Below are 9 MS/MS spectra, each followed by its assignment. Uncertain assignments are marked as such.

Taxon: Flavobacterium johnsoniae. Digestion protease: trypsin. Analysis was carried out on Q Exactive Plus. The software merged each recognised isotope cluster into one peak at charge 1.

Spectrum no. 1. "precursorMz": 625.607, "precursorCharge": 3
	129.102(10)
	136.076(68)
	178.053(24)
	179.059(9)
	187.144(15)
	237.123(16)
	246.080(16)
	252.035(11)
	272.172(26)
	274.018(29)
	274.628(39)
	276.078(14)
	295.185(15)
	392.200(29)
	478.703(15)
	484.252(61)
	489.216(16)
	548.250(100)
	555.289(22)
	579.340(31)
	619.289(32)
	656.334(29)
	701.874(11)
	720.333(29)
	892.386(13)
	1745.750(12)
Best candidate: DSNDKETTTYTAPEM[+15.9949]R
Match probability: 0.60
Other possibilities: other (prob. 0.40)
Assignments: {"548.250": "y4", "274.628": "y4++", "619.289": "y5", "720.333": "y6", "484.252": "y4-CH4SO", "555.289": "y5-CH4SO", "656.334": "y6-CH4SO", "136.076": "immonium Y"}

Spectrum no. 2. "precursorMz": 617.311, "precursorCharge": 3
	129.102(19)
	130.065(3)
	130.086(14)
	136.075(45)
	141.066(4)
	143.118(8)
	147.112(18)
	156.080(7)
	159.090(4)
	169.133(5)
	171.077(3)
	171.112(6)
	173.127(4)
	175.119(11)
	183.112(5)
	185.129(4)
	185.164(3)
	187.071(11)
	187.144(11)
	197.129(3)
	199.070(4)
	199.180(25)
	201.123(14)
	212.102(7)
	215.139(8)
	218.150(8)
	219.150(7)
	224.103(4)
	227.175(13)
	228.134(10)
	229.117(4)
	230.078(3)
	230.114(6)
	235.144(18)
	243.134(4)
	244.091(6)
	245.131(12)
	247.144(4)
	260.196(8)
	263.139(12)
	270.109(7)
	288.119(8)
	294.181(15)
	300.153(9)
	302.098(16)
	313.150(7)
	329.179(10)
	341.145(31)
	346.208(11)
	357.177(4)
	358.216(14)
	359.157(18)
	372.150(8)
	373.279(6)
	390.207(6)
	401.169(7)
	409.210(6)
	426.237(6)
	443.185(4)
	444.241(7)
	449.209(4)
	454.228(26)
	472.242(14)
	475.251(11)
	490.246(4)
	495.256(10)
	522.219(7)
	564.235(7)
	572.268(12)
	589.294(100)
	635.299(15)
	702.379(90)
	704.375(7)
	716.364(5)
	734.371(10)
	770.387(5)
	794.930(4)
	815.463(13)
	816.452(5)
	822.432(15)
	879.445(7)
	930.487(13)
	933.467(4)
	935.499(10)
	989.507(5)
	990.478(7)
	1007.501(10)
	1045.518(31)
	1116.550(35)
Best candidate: ESAAIYVADDLINEQAK
Match probability: 0.99
Other possibilities: none found
Assignments: {"147.112": "y1", "218.150": "y2", "346.208": "y3", "475.251": "y4", "589.294": "y5", "702.379": "y6", "815.463": "y7", "930.487": "y8", "1045.518": "y9", "1116.550": "y10", "288.119": "b3", "359.157": "b4", "472.242": "b5", "635.299": "b6", "734.371": "b7", "129.102": "y1-H2O", "130.086": "y1-NH3", "201.123": "y2-NH3", "329.179": "y3-NH3", "572.268": "y5-NH3", "199.070": "b2-H2O", "270.109": "b3-H2O", "341.145": "b4-H2O", "454.228": "b5-H2O", "716.364": "b7-H2O", "143.118": "int VA-CO", "171.112": "int VA", "185.129": "int AI", "187.071": "int AD", "199.180": "int LI-CO", "212.102": "int SAA-H2O", "227.175": "int LI", "228.134": "int IN", "229.117": "int DL", "230.114": "int SAA", "235.144": "int YV-CO", "244.091": "int NE", "263.139": "int YV", "302.098": "int ADD", "357.177": "int INE", "372.150": "int NEQ", "401.169": "int VADD", "443.185": "int NEQA", "136.075": "immonium Y"}

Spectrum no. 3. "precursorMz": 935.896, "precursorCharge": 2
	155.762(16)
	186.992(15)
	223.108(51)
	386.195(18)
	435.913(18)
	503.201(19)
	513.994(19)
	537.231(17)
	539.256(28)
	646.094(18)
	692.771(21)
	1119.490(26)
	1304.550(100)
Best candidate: SYSTQGQNSTYDYSNR
Match probability: 0.60
Other possibilities: other (prob. 0.40)
Assignments: {"539.256": "y4", "1119.490": "y9", "1304.550": "y11", "223.108": "a2"}

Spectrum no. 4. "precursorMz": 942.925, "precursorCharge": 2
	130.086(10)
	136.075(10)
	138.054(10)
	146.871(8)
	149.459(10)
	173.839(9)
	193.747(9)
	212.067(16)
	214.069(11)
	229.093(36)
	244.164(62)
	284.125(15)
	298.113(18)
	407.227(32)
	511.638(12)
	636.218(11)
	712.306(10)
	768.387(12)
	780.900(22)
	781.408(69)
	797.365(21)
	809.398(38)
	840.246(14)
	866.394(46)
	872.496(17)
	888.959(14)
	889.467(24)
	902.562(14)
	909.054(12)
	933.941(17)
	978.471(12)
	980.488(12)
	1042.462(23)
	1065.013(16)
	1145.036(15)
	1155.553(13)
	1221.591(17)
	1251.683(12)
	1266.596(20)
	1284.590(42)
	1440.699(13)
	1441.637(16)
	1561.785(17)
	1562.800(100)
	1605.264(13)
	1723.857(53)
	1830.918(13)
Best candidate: NNSEGVELSM[+15.9949]SQWYPK
Match probability: 0.90
Other possibilities: none found
Assignments: {"244.164": "y2", "407.227": "y3", "1042.462": "y8", "1155.553": "y9", "1284.590": "y10", "1440.699": "y12", "229.093": "b2", "130.086": "y1-NH3", "978.471": "y8-CH4SO", "1266.596": "y10-H2O", "212.067": "b2-NH3", "298.113": "b3-H2O", "136.075": "immonium Y"}

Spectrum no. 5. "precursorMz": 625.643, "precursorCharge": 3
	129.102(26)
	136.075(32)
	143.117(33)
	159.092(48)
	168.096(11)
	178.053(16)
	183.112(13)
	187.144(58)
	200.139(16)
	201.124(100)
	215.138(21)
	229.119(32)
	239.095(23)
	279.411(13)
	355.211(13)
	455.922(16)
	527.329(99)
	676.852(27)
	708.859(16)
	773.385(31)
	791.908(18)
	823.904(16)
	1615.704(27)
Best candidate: DLTEM[+15.9949]AEEGKLDPVVGR
Match probability: 0.90
Other possibilities: none found
Assignments: {"527.329": "y5", "708.859": "y13++", "773.385": "y14++", "823.904": "y15++", "229.119": "b2", "791.908": "y15-CH4SO++", "201.124": "a2", "187.144": "int LT-CO", "215.138": "int LT"}

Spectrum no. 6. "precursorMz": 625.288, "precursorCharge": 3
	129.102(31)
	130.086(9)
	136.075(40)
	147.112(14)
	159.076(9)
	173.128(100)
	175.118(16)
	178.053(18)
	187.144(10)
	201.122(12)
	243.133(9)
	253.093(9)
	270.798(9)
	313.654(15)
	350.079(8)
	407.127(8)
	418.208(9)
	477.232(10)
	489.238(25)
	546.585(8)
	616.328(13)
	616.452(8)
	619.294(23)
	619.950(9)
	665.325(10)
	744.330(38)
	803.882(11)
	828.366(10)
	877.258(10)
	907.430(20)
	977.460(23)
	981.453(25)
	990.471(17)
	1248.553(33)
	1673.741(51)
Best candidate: TVWEMSM[+15.9949]KDIIDM[+15.9949]SR
Match probability: 0.35
Other possibilities: TVWEM[+15.9949]SM[+15.9949]KDIIDMSR (prob. 0.30); TVWEM[+15.9949]SMKDIIDM[+15.9949]SR (prob. 0.25)
Assignments, assuming the first: {"175.118": "y1", "744.330": "y12++", "1673.741": "y13", "201.122": "b2", "619.294": "b10++", "828.366": "y13-H2O++", "173.128": "a2", "489.238": "int IIDM[+15.9949]"}

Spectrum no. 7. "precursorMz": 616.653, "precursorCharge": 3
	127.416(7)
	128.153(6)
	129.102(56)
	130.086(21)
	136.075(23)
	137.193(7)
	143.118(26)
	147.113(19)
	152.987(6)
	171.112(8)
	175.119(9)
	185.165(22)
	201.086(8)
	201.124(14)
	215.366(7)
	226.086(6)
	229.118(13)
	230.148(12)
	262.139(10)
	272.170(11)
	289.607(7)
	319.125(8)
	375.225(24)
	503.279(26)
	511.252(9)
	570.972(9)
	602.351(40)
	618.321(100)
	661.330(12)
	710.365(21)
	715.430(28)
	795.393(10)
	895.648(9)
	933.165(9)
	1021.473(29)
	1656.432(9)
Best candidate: TKLEAEANEM[+15.9949]LVQLDK
Match probability: 0.90
Other possibilities: none found
Assignments: {"147.113": "y1", "262.139": "y2", "375.225": "y3", "503.279": "y4", "602.351": "y5", "715.430": "y6", "230.148": "b2", "129.102": "y1-H2O", "130.086": "y1-NH3"}

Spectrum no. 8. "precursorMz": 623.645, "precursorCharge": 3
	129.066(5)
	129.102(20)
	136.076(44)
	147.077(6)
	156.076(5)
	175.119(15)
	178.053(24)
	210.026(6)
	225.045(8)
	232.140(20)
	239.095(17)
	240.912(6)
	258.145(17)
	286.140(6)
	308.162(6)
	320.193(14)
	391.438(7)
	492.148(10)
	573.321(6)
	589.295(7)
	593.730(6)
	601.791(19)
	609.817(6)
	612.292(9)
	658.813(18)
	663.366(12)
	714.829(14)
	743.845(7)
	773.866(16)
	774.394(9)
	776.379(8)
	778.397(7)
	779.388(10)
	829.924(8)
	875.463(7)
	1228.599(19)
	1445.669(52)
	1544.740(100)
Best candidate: NPIVENGTLQDDQNRR
Match probability: 0.90
Other possibilities: none found
Assignments: {"175.119": "y1", "573.321": "y4", "601.791": "y10++", "658.813": "y11++", "1445.669": "y12", "1544.740": "y13", "714.829": "y12-NH3++", "308.162": "b3-NH3"}

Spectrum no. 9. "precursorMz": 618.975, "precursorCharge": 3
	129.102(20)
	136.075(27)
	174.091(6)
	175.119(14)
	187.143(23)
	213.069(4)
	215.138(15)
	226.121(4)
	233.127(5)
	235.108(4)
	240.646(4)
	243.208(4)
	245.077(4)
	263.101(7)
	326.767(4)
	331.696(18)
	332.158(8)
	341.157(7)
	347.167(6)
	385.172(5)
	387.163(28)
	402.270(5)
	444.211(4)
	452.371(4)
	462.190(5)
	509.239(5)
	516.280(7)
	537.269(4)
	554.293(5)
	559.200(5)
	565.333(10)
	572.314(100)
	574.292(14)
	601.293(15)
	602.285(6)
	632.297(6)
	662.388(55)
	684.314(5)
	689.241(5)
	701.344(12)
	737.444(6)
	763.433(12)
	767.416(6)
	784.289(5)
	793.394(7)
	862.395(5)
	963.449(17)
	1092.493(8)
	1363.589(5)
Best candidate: KDINTEFDETPYALAK
Match probability: 0.90
Other possibilities: none found
Assignments: {"402.270": "y4", "565.333": "y5", "662.388": "y6", "331.696": "y6++", "763.433": "y7", "701.344": "b6", "963.449": "b8", "1092.493": "b9", "129.102": "y1-H2O", "226.121": "b2-H2O", "554.293": "b5-H2O", "684.314": "b6-NH3", "235.108": "int YA", "245.077": "int DE", "263.101": "int FD", "332.158": "int PYA", "444.211": "int DINT", "516.280": "int PYALA", "136.075": "immonium Y"}